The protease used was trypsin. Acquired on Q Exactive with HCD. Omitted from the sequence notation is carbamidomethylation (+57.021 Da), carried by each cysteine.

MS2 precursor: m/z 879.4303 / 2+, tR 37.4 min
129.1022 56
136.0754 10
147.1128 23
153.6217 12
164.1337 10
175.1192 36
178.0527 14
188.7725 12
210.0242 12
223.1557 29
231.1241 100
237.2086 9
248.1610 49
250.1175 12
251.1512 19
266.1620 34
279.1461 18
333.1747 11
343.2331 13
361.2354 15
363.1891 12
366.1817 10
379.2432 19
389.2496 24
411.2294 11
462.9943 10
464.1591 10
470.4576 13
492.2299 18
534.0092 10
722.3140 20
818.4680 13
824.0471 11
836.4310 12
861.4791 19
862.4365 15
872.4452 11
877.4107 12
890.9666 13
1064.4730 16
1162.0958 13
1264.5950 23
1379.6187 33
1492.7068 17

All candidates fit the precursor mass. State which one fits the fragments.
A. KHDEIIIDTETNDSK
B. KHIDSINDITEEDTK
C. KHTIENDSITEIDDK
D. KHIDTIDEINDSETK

Candidate B. Matches among the b and y ions: 3 for A, 11 for B, 3 for C and 7 for D.

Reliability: very strong, 99%
Peak annotations: 129.1022 y1-H2O+, 248.1610 y2+, 266.1620 b2+, 1379.6187 y12+, 147.1128 y1+, 1264.5950 y11+, 722.3140 y6+, 379.2432 b3+, 492.2299 y4+, 1492.7068 y13+, 1064.4730 y9+, 361.2354 b3-H2O+, 363.1891 y3+